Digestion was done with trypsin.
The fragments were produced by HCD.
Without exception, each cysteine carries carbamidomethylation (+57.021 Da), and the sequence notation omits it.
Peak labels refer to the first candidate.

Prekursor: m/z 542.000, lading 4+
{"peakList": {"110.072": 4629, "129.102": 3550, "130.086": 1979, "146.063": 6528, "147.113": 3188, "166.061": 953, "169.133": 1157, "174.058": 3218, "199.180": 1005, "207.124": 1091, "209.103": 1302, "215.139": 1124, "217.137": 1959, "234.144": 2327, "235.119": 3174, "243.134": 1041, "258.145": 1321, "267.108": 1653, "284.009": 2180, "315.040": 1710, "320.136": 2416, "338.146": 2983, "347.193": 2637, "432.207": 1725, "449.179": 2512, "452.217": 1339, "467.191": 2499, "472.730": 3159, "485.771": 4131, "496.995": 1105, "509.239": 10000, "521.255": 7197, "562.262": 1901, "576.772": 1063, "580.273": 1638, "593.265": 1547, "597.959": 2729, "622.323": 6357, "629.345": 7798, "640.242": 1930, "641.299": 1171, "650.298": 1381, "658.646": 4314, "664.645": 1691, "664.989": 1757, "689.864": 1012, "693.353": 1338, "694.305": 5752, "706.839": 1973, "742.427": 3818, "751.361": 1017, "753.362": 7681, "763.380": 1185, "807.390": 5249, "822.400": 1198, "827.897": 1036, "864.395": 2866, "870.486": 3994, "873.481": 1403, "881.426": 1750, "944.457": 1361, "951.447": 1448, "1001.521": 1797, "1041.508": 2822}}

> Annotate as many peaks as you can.
* 147.11 = y1
* 347.19 = y3
* 593.27 = y5
* 694.31 = y6
* 807.39 = y7
* 944.46 = y8
* 472.73 = y8++
* 1041.51 = y9
* 521.26 = y9++
* 650.30 = y11++
* 706.84 = y12++
* 763.38 = y13++
* 827.90 = y14++
* 597.96 = y15+++
* 664.65 = y17+++
* 174.06 = b1
* 640.24 = b5
* 129.10 = y1-H2O
* 130.09 = y1-NH3
* 258.15 = y2-H2O
* 576.77 = y10-H2O++
* 641.30 = y11-H2O++
* 146.06 = a1
* 320.14 = internal EAH-H2O
* 338.15 = internal EAH
* 467.19 = internal EAHE
* 110.07 = imm(H)

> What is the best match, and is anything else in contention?
[+42.0106]-MEAHEIIEEPHITMDAEK
Estimated probability: 90%

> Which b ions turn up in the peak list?
b1 and b5.

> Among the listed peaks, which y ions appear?
y1, y3, y5, y6, y7, y8, y9, y11, y12, y13, y14, y15 and y17.

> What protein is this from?
Protein FAM221B (FAM221B, A6H8Z2), residues 1 to 18.

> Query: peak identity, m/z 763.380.
m/z 763.380 is labelled y13++, which refers to the last 13 residues (IIEEPHITMDAEK), charge 2+.